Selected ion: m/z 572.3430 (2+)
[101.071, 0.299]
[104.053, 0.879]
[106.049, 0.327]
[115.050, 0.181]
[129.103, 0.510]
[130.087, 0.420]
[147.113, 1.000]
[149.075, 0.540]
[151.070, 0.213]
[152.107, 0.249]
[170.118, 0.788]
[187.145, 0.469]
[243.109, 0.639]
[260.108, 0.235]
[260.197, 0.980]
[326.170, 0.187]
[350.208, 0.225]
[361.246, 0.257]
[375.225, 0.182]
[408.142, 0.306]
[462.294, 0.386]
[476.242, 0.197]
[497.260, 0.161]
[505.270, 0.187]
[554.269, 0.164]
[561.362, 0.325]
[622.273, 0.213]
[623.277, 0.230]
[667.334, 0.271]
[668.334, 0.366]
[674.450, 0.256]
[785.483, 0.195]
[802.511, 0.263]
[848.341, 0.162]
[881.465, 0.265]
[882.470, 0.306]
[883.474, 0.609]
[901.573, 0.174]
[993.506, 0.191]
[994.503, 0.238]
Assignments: y1 +K at 147.113, y2 +K[hydroxyisobutyryl] at 361.246, y3 +T at 462.294, y4 +V at 561.362, y5 +I at 674.450, y6 +Q at 802.511, y7 +V at 901.573, b2 +GG at 115.050, b3 +Q at 243.109, y1-18 at 129.103, y1-17 at 130.087, y6-17 at 785.483, imm(Q) at 101.071
Ranking:
1. GGQVQIVTK[hydroxyisobutyryl]K, probability 90%
Molecular formula: C50H90N14O16 | Theoretical neutral mass: 1142.6659 Da | Precursor mass error: +4.8 ppm | Matched intensity: 35% | Backbone bonds with an ion: 8 of 9 | Observed mass: 1142.671 Da

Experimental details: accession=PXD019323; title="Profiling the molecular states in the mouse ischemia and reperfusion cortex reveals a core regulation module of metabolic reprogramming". The sample was prepared from Mus musculus. Digestion enzyme: trypsin. Fragmentation by HCD; spectra measured on Q Exactive Plus.